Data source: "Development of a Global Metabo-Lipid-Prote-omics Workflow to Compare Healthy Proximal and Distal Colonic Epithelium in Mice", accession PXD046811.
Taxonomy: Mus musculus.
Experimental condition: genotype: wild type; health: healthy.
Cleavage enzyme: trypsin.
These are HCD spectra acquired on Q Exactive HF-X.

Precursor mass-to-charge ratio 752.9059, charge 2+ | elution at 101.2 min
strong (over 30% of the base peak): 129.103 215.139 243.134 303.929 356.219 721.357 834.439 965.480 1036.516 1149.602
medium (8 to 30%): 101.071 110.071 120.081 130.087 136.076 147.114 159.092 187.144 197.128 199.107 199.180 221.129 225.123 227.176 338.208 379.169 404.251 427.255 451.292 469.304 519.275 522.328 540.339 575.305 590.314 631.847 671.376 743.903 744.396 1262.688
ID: EILLAMLMADKEK (probable)
Chemical formula: C66H117N15O20S2 | Theoretical neutral mass: 1503.8041 Da | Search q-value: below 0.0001 | Protein: Calmodulin-like protein 4 (Calml4, Q91WQ9) | Protein's organism: Mus musculus
Explained peaks: y1 (147.114) | y3 (404.251) | y4 (519.275) | y5 (590.314) | y6 (721.357) | y7 (834.439) | y8 (965.480) | y9 (1036.516) | y10 (1149.602) | y10^2 (575.305) | y11 (1262.688) | y11^2 (631.847) | b2 (243.134) | b3 (356.219) | b4 (469.304) | b5 (540.339) | b6 (671.376) | y1-H2O (129.103) | y1-NH3 (130.087) | b2-H2O (225.123) | b3-H2O (338.208) | b4-H2O (451.292) | b5-H2O (522.328) | a2 (215.139) | precursor-H2O^2 (743.903) | precursor-NH3^2 (744.396) | int IL-CO (199.180) | int IL (227.176)